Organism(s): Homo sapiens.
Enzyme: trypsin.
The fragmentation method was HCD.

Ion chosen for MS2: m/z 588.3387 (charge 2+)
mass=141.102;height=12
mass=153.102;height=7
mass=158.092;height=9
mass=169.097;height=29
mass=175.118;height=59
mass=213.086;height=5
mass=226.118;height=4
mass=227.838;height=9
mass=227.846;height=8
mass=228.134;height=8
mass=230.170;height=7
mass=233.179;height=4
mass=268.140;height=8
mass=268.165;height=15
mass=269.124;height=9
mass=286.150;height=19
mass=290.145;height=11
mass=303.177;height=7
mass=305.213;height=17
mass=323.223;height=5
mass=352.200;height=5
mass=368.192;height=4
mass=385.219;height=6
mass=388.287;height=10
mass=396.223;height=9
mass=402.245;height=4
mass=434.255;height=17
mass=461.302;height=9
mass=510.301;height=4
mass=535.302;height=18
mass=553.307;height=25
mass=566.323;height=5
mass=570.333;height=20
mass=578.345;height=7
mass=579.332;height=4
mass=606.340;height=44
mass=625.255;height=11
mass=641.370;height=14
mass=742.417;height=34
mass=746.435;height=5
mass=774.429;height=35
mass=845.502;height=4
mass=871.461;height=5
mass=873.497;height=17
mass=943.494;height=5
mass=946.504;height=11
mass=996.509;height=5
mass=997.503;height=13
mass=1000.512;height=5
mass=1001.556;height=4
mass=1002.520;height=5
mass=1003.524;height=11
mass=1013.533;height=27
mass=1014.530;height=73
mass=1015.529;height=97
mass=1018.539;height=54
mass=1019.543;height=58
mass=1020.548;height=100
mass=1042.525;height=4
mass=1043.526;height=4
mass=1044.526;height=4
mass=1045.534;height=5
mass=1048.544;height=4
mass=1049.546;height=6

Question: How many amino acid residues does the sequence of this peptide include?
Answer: The peptide has 8 residues.

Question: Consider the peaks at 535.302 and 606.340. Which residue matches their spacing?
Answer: Taking the difference yields 71.038, in agreement with alanine (A), residue mass 71.037.

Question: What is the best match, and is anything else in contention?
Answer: (tmtpro)-ETAPAVQR (99%)

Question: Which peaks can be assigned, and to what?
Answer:
y_1-NH3: 158.092
y_1: 175.118
int(PAV): 268.165
y_2-NH3: 286.150
y_2: 303.177
cleaved tag: 305.213
y_3-NH3: 385.219
int(PAVQ): 396.223
y_3: 402.245
b_1: 434.255
b_2: 535.302
y_5-NH3: 553.307
y_5: 570.333
a_3: 578.345
parent-H2O++: 579.332
b_3: 606.340
y_6: 641.370
y_7: 742.417
a_5: 746.435
b_5: 774.429
a_6: 845.502
b_6: 873.497
b_7: 1001.556

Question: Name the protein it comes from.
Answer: MYND-type zinc finger-containing chromatin reader ZMYND8 (ZMYND8, Q9ULU4), residues 809 to 816.

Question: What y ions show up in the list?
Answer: y1, y2, y3, y5, y6 and y7.